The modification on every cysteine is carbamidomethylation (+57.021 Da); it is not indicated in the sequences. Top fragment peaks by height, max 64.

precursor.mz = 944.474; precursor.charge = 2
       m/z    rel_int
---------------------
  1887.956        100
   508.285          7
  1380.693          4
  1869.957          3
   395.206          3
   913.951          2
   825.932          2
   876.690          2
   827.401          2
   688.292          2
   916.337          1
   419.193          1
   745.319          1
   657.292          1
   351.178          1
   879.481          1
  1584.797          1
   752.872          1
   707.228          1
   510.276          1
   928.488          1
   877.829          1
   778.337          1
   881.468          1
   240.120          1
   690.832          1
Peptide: HTGVIPTHHQFITN[Deamidated]ER
Assignment confidence: 0.55
Alternatives: something else [0.45]
Marked peaks: parent = 1887.956 | b5 = 508.285 | y11 = 1380.693 | b4 = 395.206 | y3 = 419.193 | b14 = 1584.797 | y11 2+ = 690.832

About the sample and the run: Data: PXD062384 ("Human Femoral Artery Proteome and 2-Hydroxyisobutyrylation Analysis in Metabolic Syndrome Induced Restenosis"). Sample from Homo sapiens. Enzymatic digestion was performed using trypsin. The instrument used was timsTOF Pro. These are deconvoluted peaks, so an ion of higher charge, the precursor included, can appear at its 1+ m/z.